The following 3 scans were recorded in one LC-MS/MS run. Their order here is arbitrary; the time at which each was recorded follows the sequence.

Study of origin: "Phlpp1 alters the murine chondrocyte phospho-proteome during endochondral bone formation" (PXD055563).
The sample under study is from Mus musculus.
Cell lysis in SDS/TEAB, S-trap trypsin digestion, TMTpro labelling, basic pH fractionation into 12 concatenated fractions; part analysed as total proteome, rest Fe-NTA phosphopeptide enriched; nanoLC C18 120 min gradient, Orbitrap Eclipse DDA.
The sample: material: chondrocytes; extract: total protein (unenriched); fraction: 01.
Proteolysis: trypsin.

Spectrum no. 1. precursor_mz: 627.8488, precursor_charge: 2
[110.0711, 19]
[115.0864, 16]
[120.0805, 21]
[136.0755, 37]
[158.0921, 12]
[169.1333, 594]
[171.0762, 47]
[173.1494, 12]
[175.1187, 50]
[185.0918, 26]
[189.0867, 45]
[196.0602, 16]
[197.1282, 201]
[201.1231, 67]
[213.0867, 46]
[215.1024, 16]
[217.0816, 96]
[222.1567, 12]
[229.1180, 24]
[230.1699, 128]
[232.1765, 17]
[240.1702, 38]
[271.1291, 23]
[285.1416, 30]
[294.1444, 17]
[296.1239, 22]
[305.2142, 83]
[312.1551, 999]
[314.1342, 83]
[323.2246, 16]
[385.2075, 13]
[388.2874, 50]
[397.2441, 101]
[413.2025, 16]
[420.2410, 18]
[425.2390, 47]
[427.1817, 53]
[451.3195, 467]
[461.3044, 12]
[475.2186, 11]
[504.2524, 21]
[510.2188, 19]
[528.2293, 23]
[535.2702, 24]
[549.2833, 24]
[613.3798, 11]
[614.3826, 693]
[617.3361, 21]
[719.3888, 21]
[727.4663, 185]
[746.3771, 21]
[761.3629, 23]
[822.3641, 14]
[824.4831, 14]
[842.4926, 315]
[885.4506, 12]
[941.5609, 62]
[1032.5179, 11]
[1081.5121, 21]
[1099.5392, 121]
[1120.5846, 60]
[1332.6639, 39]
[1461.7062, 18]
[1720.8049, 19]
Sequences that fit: {"TDPVDIYK[+304.2071]": "firm, 99%"}
Fragment ions:
136.0755 immonium Y
189.0867 a2
217.0816 b2
296.1239 b3-18
305.2142 intact tag
312.1551 internal DPV
314.1342 b3
385.2075 a4
413.2025 b4
425.2390 internal PVDI
427.1817 internal DPVD
451.3195 y1
510.2188 b5-18
528.2293 b5
614.3826 y2
727.4663 y3
824.4831 y4-18
842.4926 y4
941.5609 y5
tR = 64.1 min

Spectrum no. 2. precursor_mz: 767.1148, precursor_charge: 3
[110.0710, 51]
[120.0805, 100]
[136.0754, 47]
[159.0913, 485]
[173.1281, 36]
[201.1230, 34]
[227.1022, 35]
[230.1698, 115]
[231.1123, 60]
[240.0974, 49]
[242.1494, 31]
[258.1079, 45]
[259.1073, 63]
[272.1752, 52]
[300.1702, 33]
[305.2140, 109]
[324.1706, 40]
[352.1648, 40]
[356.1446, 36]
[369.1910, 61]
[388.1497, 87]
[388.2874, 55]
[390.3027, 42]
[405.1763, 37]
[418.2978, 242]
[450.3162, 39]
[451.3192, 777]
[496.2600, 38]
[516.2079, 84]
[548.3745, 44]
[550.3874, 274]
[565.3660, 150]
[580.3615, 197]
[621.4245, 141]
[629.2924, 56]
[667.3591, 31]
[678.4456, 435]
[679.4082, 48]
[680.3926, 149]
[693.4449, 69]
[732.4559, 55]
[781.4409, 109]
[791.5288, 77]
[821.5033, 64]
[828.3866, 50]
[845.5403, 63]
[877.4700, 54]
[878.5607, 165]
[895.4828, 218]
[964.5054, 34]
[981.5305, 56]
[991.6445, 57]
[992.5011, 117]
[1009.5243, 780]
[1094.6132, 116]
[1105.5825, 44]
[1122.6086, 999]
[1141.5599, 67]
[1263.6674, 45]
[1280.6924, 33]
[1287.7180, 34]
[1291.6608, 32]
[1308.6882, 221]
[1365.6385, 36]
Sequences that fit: {"[+304.2071]-IFN[+0.9840]TNNLWISLGAVK[+304.2071]": "firm, 98%"}
Fragment ions:
120.0805 immonium F
159.0913 immonium W
173.1281 internal IS-28
201.1230 internal IS
242.1494 internal LGA
272.1752 internal LW-28
300.1702 internal LW
305.2140 intact tag
390.3027 a1
418.2978 b1
451.3192 y1
550.3874 y2
565.3660 b2
580.3615 y8-18(2+)
621.4245 y3
678.4456 y4
680.3926 b3
781.4409 b4
791.5288 y5
877.4700 b5-18
878.5607 y6
895.4828 b5
981.5305 a6
991.6445 y7
992.5011 b6-17
1009.5243 b6
1094.6132 a7
1105.5825 b7-17
1122.6086 b7
1280.6924 a8
1291.6608 b8-17
1308.6882 b8
tR = 125.1 min

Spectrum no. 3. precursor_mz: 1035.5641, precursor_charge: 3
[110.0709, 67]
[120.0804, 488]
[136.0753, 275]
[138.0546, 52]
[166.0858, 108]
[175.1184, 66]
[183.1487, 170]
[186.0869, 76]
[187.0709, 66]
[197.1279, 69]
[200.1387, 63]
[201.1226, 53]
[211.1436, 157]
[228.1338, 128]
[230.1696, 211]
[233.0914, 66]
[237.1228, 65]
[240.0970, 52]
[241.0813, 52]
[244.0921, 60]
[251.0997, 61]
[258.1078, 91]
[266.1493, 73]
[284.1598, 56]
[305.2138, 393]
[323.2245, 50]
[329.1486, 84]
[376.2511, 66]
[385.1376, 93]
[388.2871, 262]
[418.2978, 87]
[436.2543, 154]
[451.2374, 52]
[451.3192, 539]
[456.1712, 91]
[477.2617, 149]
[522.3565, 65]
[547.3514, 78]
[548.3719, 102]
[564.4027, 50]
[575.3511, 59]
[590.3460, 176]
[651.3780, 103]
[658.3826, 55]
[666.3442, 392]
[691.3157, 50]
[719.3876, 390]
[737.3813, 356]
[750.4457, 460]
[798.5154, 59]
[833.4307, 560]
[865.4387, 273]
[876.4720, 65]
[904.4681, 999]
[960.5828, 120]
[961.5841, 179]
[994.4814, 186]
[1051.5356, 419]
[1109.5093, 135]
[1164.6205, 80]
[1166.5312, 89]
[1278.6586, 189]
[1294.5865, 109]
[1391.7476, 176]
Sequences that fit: {"[+304.2071]-GDLENAFLNLVQC[+57.0215]IQNK[+304.2071]PLYF": "firm, 99%"}
Fragment ions:
120.0804 immonium F
136.0753 immonium Y
166.0858 y1
305.2138 intact tag
329.1486 y2
477.2617 b2
590.3460 b3
719.3876 b4
833.4307 b5
876.4720 a6
904.4681 b6
1051.5356 b7
1164.6205 b8
1278.6586 b9
1391.7476 b10
tR = 133.3 min